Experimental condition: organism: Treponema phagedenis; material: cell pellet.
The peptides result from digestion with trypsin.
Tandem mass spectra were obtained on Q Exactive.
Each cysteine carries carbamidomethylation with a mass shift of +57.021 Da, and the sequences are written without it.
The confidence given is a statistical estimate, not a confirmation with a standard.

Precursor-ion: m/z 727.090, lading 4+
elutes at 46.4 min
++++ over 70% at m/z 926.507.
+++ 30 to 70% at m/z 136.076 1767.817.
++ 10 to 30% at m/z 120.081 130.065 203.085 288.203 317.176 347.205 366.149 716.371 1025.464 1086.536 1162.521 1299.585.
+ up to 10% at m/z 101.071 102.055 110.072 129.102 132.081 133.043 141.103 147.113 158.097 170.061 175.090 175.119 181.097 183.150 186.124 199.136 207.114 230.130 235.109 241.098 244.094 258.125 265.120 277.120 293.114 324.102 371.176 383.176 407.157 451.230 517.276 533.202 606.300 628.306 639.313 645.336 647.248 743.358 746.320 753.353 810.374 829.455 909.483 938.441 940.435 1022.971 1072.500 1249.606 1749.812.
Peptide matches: {"WAYENVVFEPAGKDHHSQGGSFDTAR": 0.90}
Modified residues: none; Molecular formula: C129H181N37O41; Calculated mass: 2904.3216 Da; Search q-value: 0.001; Observed mass: 2904.331 Da; Residues the ladder does not order: W1-A2, Y3-E9, P10-D14, G20-D23, T24-A25
Peaks accounted for:
| m/z | ion |
|---|---|
| 101.071 | Q immonium |
| 102.055 | E immonium |
| 110.072 | H immonium |
| 120.081 | F immonium |
| 136.076 | Y immonium |
| 175.119 | y1 |
| 230.130 | a2 |
| 258.125 | b2 |
| 347.205 | y3 |
| 407.157 | internal YEN |
| 606.300 | internal PAGKDH |
| 647.248 | b5-NH3 |
| 746.320 | b6-NH3 |
| 753.353 | y7 |
| 810.374 | y8 |
| 938.441 | y9 |
| 1025.464 | y10 |
| 1162.521 | y11 |
| 1299.585 | y12 |
| 1749.812 | y17-H2O |
| 1767.817 | y17 |